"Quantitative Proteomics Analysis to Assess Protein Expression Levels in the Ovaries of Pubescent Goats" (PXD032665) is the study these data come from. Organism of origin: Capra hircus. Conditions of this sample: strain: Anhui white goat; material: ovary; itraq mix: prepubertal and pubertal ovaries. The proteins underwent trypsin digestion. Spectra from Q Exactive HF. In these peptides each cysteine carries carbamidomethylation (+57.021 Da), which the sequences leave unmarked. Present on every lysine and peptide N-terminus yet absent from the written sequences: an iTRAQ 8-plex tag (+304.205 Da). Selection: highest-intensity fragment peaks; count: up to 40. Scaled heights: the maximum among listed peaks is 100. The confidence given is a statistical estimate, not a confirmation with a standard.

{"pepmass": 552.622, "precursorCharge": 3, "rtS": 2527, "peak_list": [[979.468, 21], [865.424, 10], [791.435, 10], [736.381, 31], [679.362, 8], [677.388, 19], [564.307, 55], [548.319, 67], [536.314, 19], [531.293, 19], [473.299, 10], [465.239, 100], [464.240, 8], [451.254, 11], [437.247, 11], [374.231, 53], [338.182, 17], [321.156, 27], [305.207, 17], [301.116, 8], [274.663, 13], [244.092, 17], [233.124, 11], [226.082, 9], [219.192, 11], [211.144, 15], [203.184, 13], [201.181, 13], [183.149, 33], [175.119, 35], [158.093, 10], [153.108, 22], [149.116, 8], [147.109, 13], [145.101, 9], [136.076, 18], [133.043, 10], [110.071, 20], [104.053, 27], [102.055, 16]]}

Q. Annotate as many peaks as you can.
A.
175.119: y1 +R
338.182: y2 +Y
548.319: y4 +PI
274.663: y4²⁺
679.362: y5 +M
736.381: y6 +G
865.424: y7 +E
979.468: y8 +N
465.239: b1 +C
564.307: b2 +V
677.388: b3 +L
791.435: b4 +N
158.093: y1-NH3
321.156: y2-NH3
531.293: y4-NH3
437.247: a1
536.314: a2
183.149: int PI-CO
211.144: int PI
226.082: int NE-H2O
244.092: int NE
301.116: int NEG
102.055: Imm-E
104.053: Imm-M
133.043: Imm-C(cam)
136.076: Imm-Y

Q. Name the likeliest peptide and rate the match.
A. {"CVLNEGMPIYR": "99%"}

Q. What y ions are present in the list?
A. y1, y2, y4, y5, y6, y7 and y8.